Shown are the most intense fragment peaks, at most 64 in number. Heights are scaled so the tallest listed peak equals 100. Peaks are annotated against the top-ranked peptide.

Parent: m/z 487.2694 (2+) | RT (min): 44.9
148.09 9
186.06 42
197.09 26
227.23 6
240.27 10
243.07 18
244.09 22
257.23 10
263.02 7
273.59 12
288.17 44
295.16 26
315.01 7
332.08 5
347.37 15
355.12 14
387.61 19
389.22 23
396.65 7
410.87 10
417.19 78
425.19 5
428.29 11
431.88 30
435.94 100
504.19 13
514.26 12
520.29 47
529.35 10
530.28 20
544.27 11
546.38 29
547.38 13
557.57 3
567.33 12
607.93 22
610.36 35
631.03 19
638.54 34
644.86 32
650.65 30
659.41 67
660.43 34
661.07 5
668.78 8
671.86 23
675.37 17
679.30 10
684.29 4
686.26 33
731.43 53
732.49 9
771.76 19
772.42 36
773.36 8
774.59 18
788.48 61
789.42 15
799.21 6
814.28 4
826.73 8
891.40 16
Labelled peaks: 288.17 = y2, 417.19 = y3, 546.38 = y4, 273.59 = y4^2, 659.41 = y5, 788.48 = y6, 186.06 = b2, 315.01 = b3, 428.29 = b4, 686.26 = b6, 547.38 = y4 iso1, 660.43 = y5 iso1, 789.42 = y6 iso1
Top hit: GKELEELR (very high, 99%)
Calculated mass: 972.5240 Da | Error: +0.2 ppm | Intensity explained: 33% | Cleavages seen: 5 of 7 | Observed mass: 972.524 Da | Cleavage: one end was not made by the enzyme | Order not shown by the fragments: G1-K2, L7-R8

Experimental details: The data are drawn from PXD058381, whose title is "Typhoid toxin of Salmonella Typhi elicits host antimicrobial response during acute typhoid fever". The sample material stems from Homo sapiens. Plasma immunodepleted of 14 abundant proteins (MARS-14), acetone precipitated, S-Trap trypsin digestion; nanoLC (125 min gradient, C18) on Orbitrap Elite, label-free quantification with MaxQuant. Experimental condition: material: blood plasma, immunodepleted of 14 abundant proteins. Digestion enzyme: trypsin. Instrument: LTQ Orbitrap Elite, CID. Fragment tolerance: 0.5 m/z.